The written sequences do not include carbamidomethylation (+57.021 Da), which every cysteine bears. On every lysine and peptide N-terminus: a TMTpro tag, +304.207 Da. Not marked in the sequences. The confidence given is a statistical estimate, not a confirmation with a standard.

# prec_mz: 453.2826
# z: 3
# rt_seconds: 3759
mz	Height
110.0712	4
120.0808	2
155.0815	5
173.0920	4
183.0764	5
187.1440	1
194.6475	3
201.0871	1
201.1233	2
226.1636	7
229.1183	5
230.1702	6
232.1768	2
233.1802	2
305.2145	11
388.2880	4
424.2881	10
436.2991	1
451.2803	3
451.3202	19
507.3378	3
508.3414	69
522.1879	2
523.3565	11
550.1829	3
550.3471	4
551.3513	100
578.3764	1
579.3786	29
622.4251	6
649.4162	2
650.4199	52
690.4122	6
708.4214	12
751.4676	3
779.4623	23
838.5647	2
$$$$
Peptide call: FVVEAGK (prob. 99%)
Modifications: only the fixed ones; Calculated mass: 1356.8262 Da; Precursor mass error: -0.2 ppm; Backbone bonds with an ion: 5 of 6; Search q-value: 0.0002; Measured neutral mass: 1356.826 Da
Annotated peaks: immonium F (120.0808), int(EA-CO) (173.0920), int(EA-H2O) (183.0764), int(EA) (201.0871), int(VE-CO) (201.1233), y1^2 (226.1636), int(VE) (229.1183), tag ion (305.2145), a1 (424.2881), y1 (451.3202), y2 (508.3414), a2 (523.3565), b2 (551.3513), y3 (579.3786), a3 (622.4251), b3 (650.4199), y4-H2O (690.4122), y4 (708.4214), a4 (751.4676), b4 (779.4623)

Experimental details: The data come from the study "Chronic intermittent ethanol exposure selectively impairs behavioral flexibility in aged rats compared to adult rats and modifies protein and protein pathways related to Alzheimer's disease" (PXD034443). The sample was sourced from Rattus norvegicus. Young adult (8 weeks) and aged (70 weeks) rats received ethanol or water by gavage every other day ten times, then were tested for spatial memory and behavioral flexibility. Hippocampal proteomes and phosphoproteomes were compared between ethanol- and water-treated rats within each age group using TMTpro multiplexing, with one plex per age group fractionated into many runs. The sample: material: hippocampus; time: young adult (8 weeks old at start); tmt mix: ethanol gavage and water gavage rats; fraction: 10. Digestion was done with trypsin. The measurements were made on Q Exactive HF.